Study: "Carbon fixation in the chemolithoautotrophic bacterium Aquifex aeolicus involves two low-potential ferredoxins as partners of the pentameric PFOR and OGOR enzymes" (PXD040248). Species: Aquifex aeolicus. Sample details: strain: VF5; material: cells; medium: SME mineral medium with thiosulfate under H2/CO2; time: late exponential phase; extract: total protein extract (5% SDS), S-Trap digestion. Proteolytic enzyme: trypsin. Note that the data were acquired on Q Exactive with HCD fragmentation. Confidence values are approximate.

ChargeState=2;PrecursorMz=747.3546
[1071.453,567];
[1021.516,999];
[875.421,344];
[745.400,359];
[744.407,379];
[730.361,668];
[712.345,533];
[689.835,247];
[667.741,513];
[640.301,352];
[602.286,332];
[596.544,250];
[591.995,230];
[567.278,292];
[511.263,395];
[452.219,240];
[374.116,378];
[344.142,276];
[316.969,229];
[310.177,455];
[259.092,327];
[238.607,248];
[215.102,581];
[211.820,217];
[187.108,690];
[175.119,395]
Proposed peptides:
  DVEEPKEEDIYK, probability 0.99
Molecular formula: C65H100N14O26
Calculated monoisotopic mass: 1492.6933 Da
Precursor error: +0.9 ppm
Bonds covered: 6 of 11
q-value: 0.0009
Protein's organism: Aquifex aeolicus
Peak identities: 310.18: y2 | 1021.52: y8 | 511.26: y8^2+ | 640.30: y10^2+ | 689.84: y11^2+ | 215.10: b2 | 344.14: b3 | 1071.45: b9 | 567.28: y9-NH3^2+ | 187.11: a2 | 259.09: int(EE) | 374.12: int(EED) | 712.35: int(PKEEDI)